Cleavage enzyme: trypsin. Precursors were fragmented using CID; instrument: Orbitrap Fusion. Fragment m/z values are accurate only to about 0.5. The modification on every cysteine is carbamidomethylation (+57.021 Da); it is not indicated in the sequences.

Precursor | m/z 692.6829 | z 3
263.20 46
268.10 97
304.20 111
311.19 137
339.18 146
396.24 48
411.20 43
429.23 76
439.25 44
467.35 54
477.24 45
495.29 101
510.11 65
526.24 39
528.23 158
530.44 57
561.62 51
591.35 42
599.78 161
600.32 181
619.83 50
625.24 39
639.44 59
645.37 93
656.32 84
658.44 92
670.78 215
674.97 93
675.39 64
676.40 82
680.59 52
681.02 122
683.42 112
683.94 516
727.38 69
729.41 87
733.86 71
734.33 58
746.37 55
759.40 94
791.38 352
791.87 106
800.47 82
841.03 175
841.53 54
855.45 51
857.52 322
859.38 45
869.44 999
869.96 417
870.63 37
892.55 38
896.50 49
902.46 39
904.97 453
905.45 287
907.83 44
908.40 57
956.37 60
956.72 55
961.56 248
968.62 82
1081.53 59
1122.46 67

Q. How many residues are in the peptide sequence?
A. A total of 20 residues.

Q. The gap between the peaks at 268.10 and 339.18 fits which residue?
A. The gap is 71.08, which matches alanine (A), residue mass 71.04.

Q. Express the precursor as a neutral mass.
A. From (m/z − 1.00728) × 3 we get 2075.027 Da.

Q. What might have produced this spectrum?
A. GPLAGVDDLTQLHNPQSSAR
How sure: confident, 99%

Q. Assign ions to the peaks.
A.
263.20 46 unassigned
268.10 97 b3
304.20 111 unassigned
311.19 137 a4
339.18 146 b4
396.24 48 b5
411.20 43 unassigned
429.23 76 unassigned
439.25 44 unassigned
467.35 54 unassigned
477.24 45 b6-H2O
495.29 101 b6
510.11 65 unassigned
526.24 39 unassigned
528.23 158 y14+++
530.44 57 unassigned
561.62 51 unassigned
591.35 42 unassigned
599.78 161 unassigned
600.32 181 unassigned
619.83 50 y11++
625.24 39 unassigned
639.44 59 unassigned
645.37 93 y6
656.32 84 unassigned
658.44 92 unassigned
670.78 215 unassigned
674.97 93 unassigned
675.39 64 unassigned
676.40 82 y12++
680.59 52 unassigned
681.02 122 unassigned
683.42 112 unassigned
683.94 516 unassigned
727.38 69 unassigned
729.41 87 unassigned
733.86 71 y13++
734.33 58 unassigned
746.37 55 unassigned
759.40 94 y7
791.38 352 y14++
791.87 106 unassigned
800.47 82 unassigned
841.03 175 y15++
841.53 54 unassigned
855.45 51 unassigned
857.52 322 unassigned
859.38 45 unassigned
869.44 999 y16++
869.96 417 unassigned
870.63 37 unassigned
892.55 38 unassigned
896.50 49 unassigned
902.46 39 unassigned
904.97 453 y17++
905.45 287 unassigned
907.83 44 unassigned
908.40 57 unassigned
956.37 60 unassigned
956.72 55 unassigned
961.56 248 y18++
968.62 82 unassigned
1081.53 59 unassigned
1122.46 67 unassigned

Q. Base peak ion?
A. The ion y16++ accounts for m/z 869.44: the last 16 residues (GVDDLTQLHNPQSSAR), charge 2+.